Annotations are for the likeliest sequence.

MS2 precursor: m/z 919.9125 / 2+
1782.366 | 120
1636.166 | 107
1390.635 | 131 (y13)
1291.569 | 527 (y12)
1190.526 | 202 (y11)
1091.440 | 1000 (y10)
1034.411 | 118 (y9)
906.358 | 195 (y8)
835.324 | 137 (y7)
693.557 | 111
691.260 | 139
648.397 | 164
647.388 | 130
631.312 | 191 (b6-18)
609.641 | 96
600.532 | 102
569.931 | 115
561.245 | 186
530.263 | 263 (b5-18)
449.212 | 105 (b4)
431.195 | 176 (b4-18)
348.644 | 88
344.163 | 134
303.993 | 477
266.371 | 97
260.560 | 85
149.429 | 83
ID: SPYTVTVGQAC[+57.0215]N[+0.9840]PGAC[+57.0215]R
Certainty: moderate, 75%
Precursor neutral mass: 1837.810 Da

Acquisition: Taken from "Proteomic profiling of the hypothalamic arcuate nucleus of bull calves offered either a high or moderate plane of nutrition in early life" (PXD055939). The sample comes from Bos taurus. Sample conditions: material: hypothalamic arcuate nucleus. The peptides come from proteins digested with trypsin. Instrument and fragmentation method: Q Exactive HF, HCD.